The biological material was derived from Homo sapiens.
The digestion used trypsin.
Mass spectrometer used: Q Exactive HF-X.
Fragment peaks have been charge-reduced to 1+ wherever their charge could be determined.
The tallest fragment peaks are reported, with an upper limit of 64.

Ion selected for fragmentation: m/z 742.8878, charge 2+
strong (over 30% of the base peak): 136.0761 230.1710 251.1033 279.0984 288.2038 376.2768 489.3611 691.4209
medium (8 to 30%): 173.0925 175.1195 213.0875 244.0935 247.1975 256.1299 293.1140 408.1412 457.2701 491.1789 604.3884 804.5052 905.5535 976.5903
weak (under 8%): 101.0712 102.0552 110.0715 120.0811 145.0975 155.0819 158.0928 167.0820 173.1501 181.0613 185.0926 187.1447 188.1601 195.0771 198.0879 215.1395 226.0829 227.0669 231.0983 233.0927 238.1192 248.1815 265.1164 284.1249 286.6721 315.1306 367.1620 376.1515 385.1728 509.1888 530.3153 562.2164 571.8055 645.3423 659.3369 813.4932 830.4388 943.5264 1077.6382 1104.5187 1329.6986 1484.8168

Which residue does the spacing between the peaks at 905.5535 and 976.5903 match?
The step is 71.0368; alanine (A) has residue mass 71.0371 and matches it.

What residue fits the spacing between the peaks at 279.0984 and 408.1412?
It works out to 129.0428, which fits glutamate (E) (residue mass 129.0426).

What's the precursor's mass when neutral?
1483.761 Da. Working: subtract the proton mass 1.00728 from the m/z, then multiply by 2.

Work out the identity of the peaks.
y1 +K[+229.1629] = 376.2768; y2 +I = 489.3611; y3 +D = 604.3884; y4 +S = 691.4209; y5 +L = 804.5052; y6 +T = 905.5535; y7 +A = 976.5903; y8 +T = 1077.6382; b2 +DY = 279.0984; b3 +E = 408.1412; b4 +T = 509.1888; y8-H2O 2+ = 530.3153; b4-H2O = 491.1789; b5-H2O = 562.2164; a2 = 251.1033; internal-TA-CO = 145.0975; internal-TA-H2O = 155.0819; internal-TA = 173.0925; internal-TL-CO = 187.1447; internal-ET-H2O = 213.0875; internal-TL = 215.1395; internal-ET = 231.0983; internal-YE = 293.1140; immonium E = 102.0552; immonium Y = 136.0761; intact tag = 230.1710

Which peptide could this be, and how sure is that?
DYETATLSDIK[+229.1629]
ID confidence: 0.99

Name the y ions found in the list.
y1, y2, y3, y4, y5, y6, y7 and y8.

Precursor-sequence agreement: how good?
Error in ppm: +0.1 (calculated m/z 742.8877).